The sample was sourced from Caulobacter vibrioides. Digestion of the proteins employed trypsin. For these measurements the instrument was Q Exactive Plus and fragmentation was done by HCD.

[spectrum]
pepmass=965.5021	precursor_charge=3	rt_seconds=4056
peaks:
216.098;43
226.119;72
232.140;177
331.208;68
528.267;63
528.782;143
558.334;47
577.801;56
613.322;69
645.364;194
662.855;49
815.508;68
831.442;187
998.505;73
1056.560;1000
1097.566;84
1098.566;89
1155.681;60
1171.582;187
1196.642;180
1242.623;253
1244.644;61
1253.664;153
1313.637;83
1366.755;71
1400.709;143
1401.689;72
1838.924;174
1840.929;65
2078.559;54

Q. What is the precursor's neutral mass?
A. M = (m/z − 1.00728) × 3 = 2893.484 Da.

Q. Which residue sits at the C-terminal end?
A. Arginine, R.

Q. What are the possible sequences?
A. {"GLGDWDRVVVVGLGASAADPQWSGAVVGR": 0.99}

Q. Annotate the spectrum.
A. internal GAS (216.098); internal PQ (226.119); y2 (232.140); y3 (331.208); y10²⁺ (528.782); y6 (558.334); y7 (645.364); y8 (831.442); b9 (998.505); y10 (1056.560); b10 (1097.566); b10+i (1098.566); y11 (1171.582); b11 (1196.642); y12 (1242.623); b12 (1253.664); b13 (1366.755); y14 (1400.709); b19 (1838.924)

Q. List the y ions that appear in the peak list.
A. y2, y3, y6, y7, y8, y10, y11, y12 and y14.

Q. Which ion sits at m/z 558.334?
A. You are looking at y6 at m/z 558.334, which corresponds to the last 6 residues (GAVVGR), charge 1+.